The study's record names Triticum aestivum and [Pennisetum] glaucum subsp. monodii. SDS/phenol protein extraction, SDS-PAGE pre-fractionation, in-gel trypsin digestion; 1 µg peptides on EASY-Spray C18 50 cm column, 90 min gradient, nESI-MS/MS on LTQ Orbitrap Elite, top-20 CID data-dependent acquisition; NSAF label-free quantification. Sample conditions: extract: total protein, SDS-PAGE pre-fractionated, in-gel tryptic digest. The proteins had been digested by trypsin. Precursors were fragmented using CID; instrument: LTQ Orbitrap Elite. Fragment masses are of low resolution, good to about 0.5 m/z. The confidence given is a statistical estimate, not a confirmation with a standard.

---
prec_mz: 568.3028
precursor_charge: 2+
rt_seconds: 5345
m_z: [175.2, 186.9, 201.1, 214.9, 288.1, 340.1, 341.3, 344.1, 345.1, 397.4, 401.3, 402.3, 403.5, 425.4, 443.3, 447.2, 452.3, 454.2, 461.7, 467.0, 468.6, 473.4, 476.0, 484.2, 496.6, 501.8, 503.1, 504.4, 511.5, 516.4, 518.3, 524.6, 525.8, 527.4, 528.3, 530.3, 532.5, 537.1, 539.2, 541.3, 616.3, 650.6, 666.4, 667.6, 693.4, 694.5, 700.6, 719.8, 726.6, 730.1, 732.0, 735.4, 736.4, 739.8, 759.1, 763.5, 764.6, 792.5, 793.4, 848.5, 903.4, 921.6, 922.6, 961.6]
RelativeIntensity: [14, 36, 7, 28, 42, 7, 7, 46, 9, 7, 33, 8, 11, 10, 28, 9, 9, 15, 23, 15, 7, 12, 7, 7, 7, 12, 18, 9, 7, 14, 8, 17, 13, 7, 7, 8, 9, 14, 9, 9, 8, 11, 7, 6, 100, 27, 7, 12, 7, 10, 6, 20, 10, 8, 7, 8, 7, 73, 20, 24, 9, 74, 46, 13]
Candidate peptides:
1. DVEVEYLLR (prob. 0.99)
Mods: none; Formula: C51H82N12O17; Precursor error: -0.9 ppm; Share of listed intensity explained: 53%; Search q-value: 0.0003; Neutral mass: 1134.591 Da; Stretches of unproven order: D1-V2, E5-Y6
Fragment matches: 175.2 is y1; 288.1 is y2; 401.3 is y3; 693.4 is y5; 792.5 is y6; 921.6 is y7; 344.1 is b3; 443.3 is b4; 735.4 is b6; 848.5 is b7; 961.6 is b8; 402.3 is y3 M+1; 694.5 is y5 M+1; 736.4 is b6 M+1; 793.4 is y6 M+1; 922.6 is y7 M+1